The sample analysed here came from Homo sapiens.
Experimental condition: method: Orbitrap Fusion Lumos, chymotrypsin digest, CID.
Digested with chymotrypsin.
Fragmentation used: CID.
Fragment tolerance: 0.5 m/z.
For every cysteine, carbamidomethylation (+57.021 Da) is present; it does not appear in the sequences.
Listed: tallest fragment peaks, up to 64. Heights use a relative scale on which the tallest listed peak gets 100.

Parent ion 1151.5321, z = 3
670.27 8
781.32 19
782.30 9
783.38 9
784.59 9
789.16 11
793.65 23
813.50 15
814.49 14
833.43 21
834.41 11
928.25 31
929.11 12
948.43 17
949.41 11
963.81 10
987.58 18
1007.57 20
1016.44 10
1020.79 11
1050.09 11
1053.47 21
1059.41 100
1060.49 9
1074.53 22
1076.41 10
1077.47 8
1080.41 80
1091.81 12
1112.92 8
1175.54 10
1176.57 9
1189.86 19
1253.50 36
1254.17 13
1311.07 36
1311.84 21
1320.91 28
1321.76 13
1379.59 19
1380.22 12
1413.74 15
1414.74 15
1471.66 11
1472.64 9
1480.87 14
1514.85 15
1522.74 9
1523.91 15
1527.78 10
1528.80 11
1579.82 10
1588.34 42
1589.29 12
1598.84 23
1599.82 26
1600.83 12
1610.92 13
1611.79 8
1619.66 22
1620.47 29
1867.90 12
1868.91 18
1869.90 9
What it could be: {"SQPISEASRGSEAINAPGDNPAKVQN(deam)HCQEPY": "75%", "SQPISEASRGSEAINAPGDNPAKVQNHCQ(deam)EPY": "5%"}
The site of the modification is ambiguous.
Observed mass: 3451.574 Da
What each peak is for the leading candidate:
ion	m/z
y6	833.43
y6+i	834.41
y16^2	928.25
y7	948.43
y7+i	949.41
y17^2	963.81
y18^2	1020.79
y8	1076.41
y8+i	1077.47
y20^2	1112.92
y9	1175.54
y9+i	1176.57
b25^2	1253.50
b26^2	1311.07
b27^2	1379.59
b14	1413.74
b14+i	1414.74
y12	1471.66
y12+i	1472.64
b15	1527.78
b15+i	1528.80
b16	1598.84
b16+i	1599.82
y30^2	1619.66
b19	1867.90